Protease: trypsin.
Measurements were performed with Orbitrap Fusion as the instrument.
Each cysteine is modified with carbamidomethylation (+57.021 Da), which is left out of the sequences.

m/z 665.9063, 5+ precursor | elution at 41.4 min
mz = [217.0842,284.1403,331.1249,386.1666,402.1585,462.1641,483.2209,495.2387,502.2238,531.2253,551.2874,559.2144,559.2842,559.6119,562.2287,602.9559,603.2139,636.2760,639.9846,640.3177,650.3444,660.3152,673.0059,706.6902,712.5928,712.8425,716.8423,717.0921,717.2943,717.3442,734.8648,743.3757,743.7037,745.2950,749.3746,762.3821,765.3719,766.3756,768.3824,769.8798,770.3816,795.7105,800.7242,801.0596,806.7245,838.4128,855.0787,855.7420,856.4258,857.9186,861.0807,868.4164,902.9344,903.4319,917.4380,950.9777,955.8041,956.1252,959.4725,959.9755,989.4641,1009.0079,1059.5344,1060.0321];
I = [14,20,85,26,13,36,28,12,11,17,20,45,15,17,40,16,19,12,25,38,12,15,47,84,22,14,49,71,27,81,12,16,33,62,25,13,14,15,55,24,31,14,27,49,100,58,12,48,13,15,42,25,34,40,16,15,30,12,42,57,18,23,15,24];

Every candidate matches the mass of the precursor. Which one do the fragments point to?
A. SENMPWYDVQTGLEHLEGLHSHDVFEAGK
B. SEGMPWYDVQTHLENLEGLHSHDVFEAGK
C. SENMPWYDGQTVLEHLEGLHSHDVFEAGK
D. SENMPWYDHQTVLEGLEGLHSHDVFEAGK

It is C, SENMPWYDGQTVLEHLEGLHSHDVFEAGK.

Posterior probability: 99%
Annotated peaks: 806.72 = y22^3; 331.12 = b3; 706.69 = y19^3; 745.30 = b6; 838.41 = y15^2; 959.98 = y17^2+i; 768.38 = y21^3; 673.01 = y18^3; 559.21 = b5; 861.08 = y23^3; 959.47 = y17^2; 903.43 = y16^2+i; 562.23 = internal PWYD; 640.32 = y17^3+i; 462.16 = b4; 902.93 = y16^2; 770.38 = y14^2+i; 749.37 = y20^3; 639.98 = y17^3; 769.88 = y14^2; 1060.03 = y19^2+i; 1009.01 = y18^2; 551.29 = y5; 284.14 = internal PW; 989.46 = y9; 531.23 = a5; 1059.53 = y19^2; 559.28 = y15^3; 765.37 = y7; 217.08 = b2; 402.16 = internal DGQT; 495.24 = y9^2; 650.34 = y6